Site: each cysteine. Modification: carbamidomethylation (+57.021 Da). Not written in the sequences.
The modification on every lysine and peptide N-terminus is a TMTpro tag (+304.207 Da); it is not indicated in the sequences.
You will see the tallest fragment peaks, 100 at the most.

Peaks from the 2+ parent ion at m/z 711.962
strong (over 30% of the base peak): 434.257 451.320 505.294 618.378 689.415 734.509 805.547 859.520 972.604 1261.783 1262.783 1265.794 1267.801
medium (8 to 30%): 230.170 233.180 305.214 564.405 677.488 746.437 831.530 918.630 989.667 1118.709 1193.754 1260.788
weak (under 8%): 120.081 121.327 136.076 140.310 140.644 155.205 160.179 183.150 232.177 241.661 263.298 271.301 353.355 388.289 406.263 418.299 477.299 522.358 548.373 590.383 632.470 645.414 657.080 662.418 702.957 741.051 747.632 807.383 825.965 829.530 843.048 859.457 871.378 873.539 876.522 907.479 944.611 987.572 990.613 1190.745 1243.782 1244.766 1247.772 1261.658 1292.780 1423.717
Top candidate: EALAGLLK (prob. 0.99)
Chemical formula: C53[13C]14H117N11[15N]4O17
Calculated monoisotopic mass: 1421.9103 Da
Matched intensity: 54%
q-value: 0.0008
Protein: Microtubule-actin cross-linking factor 1, isoforms 1/2/3/4 (Macf1, Q9QXZ0)
Observed mass: 1421.909 Da
Marked peaks:
* 305.21 = intact tag
* 406.26 = a1
* 434.26 = b1
* 451.32 = y1
* 477.30 = a2
* 505.29 = b2
* 564.41 = y2
* 590.38 = a3
* 618.38 = b3
* 677.49 = y3
* 689.42 = b4
* 702.96 = precursor-H2O²⁺
* 734.51 = y4
* 746.44 = b5
* 805.55 = y5
* 831.53 = a6
* 859.52 = b6
* 918.63 = y6
* 944.61 = a7
* 972.60 = b7
* 989.67 = y7

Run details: The sample was taken from Mus musculus. Conditions of this sample: extract: streptavidin-enriched biotinylated proteins; fraction: fraction 9. Protease used: trypsin. The method of fragmentation was HCD.